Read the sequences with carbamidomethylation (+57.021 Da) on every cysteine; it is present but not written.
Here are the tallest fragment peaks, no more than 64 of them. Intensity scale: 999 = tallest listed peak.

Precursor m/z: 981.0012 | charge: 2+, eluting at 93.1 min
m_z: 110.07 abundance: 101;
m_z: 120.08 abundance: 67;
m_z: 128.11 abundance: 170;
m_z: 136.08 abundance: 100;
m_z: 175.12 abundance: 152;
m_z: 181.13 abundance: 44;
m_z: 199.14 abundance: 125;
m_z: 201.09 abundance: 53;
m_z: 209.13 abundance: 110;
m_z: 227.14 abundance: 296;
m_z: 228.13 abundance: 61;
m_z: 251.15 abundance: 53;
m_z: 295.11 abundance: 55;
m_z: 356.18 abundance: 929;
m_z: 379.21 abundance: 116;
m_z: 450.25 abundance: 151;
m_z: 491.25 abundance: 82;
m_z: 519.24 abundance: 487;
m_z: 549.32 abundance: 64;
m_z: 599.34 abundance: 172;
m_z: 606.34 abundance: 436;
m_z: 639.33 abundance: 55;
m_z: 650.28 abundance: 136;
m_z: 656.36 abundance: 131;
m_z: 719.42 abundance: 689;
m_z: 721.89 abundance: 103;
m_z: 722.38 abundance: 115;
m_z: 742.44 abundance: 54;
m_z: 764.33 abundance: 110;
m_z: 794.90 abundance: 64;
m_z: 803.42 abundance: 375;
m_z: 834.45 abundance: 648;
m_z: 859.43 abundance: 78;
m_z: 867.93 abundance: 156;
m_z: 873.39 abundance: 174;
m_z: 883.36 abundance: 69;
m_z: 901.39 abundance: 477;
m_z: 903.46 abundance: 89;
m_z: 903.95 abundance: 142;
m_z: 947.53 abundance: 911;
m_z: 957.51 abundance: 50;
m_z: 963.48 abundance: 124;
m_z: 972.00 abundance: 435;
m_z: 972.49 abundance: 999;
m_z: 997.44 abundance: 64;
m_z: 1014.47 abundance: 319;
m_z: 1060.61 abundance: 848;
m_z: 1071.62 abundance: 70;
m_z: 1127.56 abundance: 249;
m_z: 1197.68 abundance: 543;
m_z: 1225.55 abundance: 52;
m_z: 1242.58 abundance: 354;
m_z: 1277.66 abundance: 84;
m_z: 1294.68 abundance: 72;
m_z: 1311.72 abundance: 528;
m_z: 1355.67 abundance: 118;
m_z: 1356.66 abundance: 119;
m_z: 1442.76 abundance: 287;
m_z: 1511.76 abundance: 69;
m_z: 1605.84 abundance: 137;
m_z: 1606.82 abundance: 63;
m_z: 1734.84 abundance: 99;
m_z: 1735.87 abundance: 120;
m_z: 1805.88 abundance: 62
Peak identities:
  175.12 y1 +R
  379.21 y3 +GF
  450.25 y4 +A
  549.32 y5 +V
  606.34 y6 +G
  719.42 y7 +I
  834.45 y8 +D
  947.53 y9 +I
  1060.61 y10 +L
  1197.68 y11 +H
  599.34 y11(2+)
  1311.72 y12 +N
  656.36 y12(2+)
  1442.76 y13 +M
  721.89 y13(2+)
  1605.84 y14 +Y
  803.42 y14(2+)
  867.93 y15(2+) +E
  1805.88 y16 +A
  903.46 y16(2+)
  227.14 b2 +(ac)-IA
  356.18 b3 +E
  519.24 b4 +Y
  650.28 b5 +M
  764.33 b6 +N
  901.39 b7 +H
  1014.47 b8 +L
  1127.56 b9 +I
  1242.58 b10 +D
  1355.67 b11 +I
  1511.76 b13 +GV
  1294.68 y12-NH3
  794.90 y14-NH3(2+)
  859.43 y15-NH3(2+)
  209.13 b2-H2O
  997.44 b8-NH3
  1225.55 b10-NH3
  128.11 a1
  199.14 a2
  491.25 a4
  873.39 a7
  972.00 precursor-H2O(2+)
  972.49 precursor-NH3(2+)
  201.09 internal AE
  251.15 internal HL
  295.11 internal YM
  110.07 immonium H
  120.08 immonium F
  136.08 immonium Y
  722.38 y13(2+) 13C
Putative peptide: (ac)-IAEYMNHLIDIGVAGFR [0.99]
Modified residues: acetylation on the N-terminus; Formula: C89H137N23O25S; Calculated mass: 1959.9877 Da; Precursor error: +0.1 ppm; Share of listed intensity explained: 92%; Bonds covered: 15 of 16; Precursor neutral mass: 1959.988 Da

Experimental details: Source organism: Homo sapiens. The digesting enzyme was trypsin. Tandem mass spectra were obtained by HCD.